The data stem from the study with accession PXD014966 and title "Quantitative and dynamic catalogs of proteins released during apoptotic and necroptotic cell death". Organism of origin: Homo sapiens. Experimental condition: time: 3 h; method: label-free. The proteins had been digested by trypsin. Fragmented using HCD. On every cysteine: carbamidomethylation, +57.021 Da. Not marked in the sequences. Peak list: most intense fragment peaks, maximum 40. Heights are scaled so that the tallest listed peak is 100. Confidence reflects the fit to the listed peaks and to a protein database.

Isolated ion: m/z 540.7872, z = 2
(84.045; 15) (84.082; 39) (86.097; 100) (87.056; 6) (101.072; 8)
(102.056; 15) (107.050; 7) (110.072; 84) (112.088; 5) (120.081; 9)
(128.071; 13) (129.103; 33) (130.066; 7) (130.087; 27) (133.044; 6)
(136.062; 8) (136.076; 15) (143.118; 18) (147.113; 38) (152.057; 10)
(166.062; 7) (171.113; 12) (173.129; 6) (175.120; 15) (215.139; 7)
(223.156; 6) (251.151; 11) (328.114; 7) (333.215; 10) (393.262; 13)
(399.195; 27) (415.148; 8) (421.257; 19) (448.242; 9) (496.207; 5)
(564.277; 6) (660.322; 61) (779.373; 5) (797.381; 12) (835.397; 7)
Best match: GLIHPDDSVK, probability 0.99
Precursor mass error: -1.2 ppm | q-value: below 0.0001 | Source protein: 26S proteasome non-ATPase regulatory subunit 5 (PSMD5, Q16401) | Position in protein: 91-100 | Organism: Homo sapiens | Observed mass: 1079.560 Da | Residues the ladder does not order: G1-L2, P5-D6
Ion assignments: y1 (147.113); y3 (333.215); y4 (448.242); y6 (660.322); y7 (797.381); y7²⁺ (399.195); b2 (171.113); b4 (421.257); b8 (835.397); y1-H2O (129.103); y1-NH3 (130.087); y7-H2O (779.373); a2 (143.118); a4 (393.262); IH-CO internal (223.156); IH internal (251.151); PDD internal (328.114); PDDS internal (415.148); Imm-K-NH3 (84.082); Imm-L/I (86.097); Imm-H (110.072)